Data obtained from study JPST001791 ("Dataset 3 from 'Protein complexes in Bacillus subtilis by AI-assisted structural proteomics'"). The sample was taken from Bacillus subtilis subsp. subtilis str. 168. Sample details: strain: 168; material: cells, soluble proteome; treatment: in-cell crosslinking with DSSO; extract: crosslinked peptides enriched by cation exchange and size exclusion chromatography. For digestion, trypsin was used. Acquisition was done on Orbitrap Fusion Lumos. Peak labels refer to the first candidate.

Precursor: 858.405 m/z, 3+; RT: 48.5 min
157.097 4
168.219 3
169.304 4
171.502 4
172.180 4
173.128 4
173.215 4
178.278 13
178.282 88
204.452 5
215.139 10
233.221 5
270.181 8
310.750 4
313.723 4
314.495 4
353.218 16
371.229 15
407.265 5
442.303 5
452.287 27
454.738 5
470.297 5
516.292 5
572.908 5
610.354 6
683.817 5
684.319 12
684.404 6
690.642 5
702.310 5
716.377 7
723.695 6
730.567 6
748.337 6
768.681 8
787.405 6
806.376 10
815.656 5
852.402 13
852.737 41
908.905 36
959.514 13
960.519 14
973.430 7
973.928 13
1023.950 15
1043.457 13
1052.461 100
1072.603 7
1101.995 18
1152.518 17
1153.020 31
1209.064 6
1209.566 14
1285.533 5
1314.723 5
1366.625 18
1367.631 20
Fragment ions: y(11)+ (1366.625), y(11)++ (683.817), y(12)++ +E (748.337), y(15)++ +GTY (908.905), y(16)++ +E (973.430), y(17)++ +T (1023.950), y(18)++ +G (1052.461), y(19)++ +V (1101.995), y(20)++ +T (1152.518), y(20)+++ (768.681), y(21)++ +L (1209.064), y(21)+++ (806.376), b(2)+ +GV (157.097), b(3)+ +L (270.181), b(4)+ +T (371.229), b(5)+ +V (470.297), y(18)-H2O++ (1043.457), b(4)-H2O+ (353.218), b(5)-H2O+ (452.287), b(7)-H2O+ (610.354), a(5)+ (442.303), parent-H2O+++ (852.402), parent-NH3+++ (852.737), int LT (215.139), y(16)++ iso1 (973.928), y(20)++ iso1 (1153.020), y(21)++ iso1 (1209.566), y(11)+ iso1 (1367.631)
Possible identities:
1) GVLTVGTEGTYEPFTYHDKDTDK (prob. 0.90)
Mods: none
Calculated monoisotopic mass: 2572.1969 Da
Intensity explained: 65%
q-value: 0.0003
Source protein: L-cystine-binding protein TcyA (tcyA, P42199)
Position in protein: 45-67
Neutral mass: 2572.193 Da
Order not fixed by the main ion series: G1-V2, G9-Y11, P13-K23